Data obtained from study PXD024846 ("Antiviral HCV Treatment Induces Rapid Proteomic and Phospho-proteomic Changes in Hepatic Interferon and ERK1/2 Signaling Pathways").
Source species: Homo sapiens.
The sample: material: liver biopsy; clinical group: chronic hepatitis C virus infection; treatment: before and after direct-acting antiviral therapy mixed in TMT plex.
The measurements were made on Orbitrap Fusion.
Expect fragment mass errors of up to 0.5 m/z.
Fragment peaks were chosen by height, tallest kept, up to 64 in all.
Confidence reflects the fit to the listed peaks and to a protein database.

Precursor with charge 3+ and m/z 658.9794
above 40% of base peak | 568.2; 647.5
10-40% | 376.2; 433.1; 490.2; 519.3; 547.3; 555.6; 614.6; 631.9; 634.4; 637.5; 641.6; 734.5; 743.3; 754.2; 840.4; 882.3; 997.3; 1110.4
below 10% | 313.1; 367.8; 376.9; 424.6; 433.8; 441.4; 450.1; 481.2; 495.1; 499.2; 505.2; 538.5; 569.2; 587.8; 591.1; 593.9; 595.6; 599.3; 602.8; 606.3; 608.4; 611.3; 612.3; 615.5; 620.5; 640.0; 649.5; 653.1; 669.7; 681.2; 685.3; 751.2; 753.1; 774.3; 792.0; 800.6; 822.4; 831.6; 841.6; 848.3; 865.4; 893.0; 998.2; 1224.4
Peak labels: 376.2 -> y1 +K[TMT6plex], 490.2 -> y2 +N, 865.4 -> y5 +NNM[Oxidation], 433.1 -> y5(2+), 547.3 -> y7(2+) +DL, 611.3 -> y8(2+) +Q, 754.2 -> b4, 882.3 -> b5 +Q, 997.3 -> b6 +D, 499.2 -> b6(2+), 1110.4 -> b7 +L, 555.6 -> b7(2+), 1224.4 -> b8 +N, 669.7 -> b9(2+) +N, 743.3 -> b10(2+) +M[Oxidation], 848.3 -> y5-NH3, 450.1 -> b6-H3PO4(2+), 653.1 -> p-H2O(3+), 998.2 -> b6 iso1
Top candidate: [TMT6plex]-DS[Phospho]LEQDLNNM[Oxidation]NK[TMT6plex]
Conf.: 99%
Modifications: a TMT 6/10/11-plex tag on the N-terminus, phosphorylation on S2, oxidation on M10 and a TMT 6/10/11-plex tag on K12
Monoisotopic mass: 1973.9171 Da
Error: -0.4 ppm
Explained intensity: 34%
Stretches of unproven order: D1-E4